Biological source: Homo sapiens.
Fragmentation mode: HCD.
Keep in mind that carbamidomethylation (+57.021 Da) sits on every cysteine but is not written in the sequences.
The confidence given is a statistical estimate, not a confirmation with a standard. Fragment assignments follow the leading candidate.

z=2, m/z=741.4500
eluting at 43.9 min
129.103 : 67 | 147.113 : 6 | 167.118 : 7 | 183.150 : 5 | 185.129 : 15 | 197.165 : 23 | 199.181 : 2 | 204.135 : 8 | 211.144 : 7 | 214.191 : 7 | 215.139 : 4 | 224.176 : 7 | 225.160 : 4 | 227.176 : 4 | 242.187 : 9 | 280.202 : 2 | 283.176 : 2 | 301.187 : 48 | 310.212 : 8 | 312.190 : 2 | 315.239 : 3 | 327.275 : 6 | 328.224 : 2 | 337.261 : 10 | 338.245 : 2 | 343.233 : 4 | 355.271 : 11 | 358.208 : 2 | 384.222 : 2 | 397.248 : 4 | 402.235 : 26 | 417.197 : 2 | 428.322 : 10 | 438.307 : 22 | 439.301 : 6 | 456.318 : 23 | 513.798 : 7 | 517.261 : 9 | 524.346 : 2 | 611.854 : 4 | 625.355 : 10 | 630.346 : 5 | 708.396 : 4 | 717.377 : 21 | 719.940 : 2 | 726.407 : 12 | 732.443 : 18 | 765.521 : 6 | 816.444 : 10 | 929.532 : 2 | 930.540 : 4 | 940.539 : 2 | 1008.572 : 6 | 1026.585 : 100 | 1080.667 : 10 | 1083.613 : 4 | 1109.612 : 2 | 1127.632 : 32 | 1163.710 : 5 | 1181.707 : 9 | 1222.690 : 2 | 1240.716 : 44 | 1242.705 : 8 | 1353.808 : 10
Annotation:
147.113: y1
204.135: y2
301.187: y3
402.235: y4
517.261: y5
630.346: y6
717.377: y7
816.444: y8
929.532: y9
1026.585: y10
513.798: y10++
1127.632: y11
1240.716: y12
1353.808: y13
242.187: b2
355.271: b3
456.318: b4
765.521: b7
1080.667: b10
1181.707: b11
129.103: y1-H2O
283.176: y3-H2O
384.222: y4-H2O
1008.572: y10-H2O
1109.612: y11-H2O
611.854: y12-H2O++
224.176: b2-H2O
225.160: b2-NH3
337.261: b3-H2O
338.245: b3-NH3
438.307: b4-H2O
1163.710: b11-H2O
214.191: a2
327.275: a3
428.322: a4
732.443: precursor-H2O++
183.150: int. PL-CO
199.181: int. IL-CO
211.144: int. PL
215.139: int. LT
227.176: int. IL
310.212: int. PLV
312.190: int. LTP
328.224: int. ILT
397.248: int. PLVS
417.197: int. SLDT
625.355: int. PLVSLD
Rank 1: KILTPLVSLDTPGK
Conf.: very high, 99%
Modified residues: none
Explained intensity: 86%
Backbone bonds with an ion: 13 of 13
Order not shown by the fragments: none